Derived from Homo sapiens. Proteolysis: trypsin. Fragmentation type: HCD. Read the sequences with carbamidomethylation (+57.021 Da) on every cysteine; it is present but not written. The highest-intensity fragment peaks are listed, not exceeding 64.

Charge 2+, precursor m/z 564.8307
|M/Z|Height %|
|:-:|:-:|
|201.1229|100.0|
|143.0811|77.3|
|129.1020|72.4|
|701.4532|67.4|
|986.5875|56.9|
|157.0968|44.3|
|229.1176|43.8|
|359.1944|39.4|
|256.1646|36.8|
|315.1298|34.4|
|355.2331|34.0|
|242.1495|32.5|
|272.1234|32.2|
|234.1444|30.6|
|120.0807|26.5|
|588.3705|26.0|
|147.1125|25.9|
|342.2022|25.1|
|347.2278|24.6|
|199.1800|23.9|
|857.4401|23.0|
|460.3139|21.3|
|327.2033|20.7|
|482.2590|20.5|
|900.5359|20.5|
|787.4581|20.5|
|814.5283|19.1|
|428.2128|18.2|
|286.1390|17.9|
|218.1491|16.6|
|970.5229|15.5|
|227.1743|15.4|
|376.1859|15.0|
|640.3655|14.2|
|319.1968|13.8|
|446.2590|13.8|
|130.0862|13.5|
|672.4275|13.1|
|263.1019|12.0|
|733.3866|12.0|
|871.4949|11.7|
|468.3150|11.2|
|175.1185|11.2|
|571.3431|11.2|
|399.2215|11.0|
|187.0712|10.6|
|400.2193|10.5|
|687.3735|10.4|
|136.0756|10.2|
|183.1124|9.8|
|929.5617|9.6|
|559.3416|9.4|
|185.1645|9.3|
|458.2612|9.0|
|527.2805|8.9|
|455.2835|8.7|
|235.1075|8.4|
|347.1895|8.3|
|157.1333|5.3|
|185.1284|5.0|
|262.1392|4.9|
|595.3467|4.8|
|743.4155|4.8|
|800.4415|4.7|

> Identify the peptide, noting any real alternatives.
[+43.0058]-VGDIIQIISK
Confidence: 99%
Not ruled out: none

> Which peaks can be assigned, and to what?
| m/z | ion |
|---|---|
| 147.1125 | y1 |
| 234.1444 | y2 |
| 347.2278 | y3 |
| 460.3139 | y4 |
| 588.3705 | y5 |
| 701.4532 | y6 |
| 929.5617 | y8 |
| 986.5875 | y9 |
| 143.0811 | b1 |
| 315.1298 | b3 |
| 428.2128 | b4 |
| 129.1020 | y1-H2O |
| 130.0862 | y1-NH3 |
| 571.3431 | y5-NH3 |
| 400.2193 | a4 |
| 286.1390 | internal-GDI |
| 342.2022 | internal-DII |
| 355.2331 | internal-IIQ |
| 399.2215 | internal-GDII |
| 468.3150 | internal-IIQI |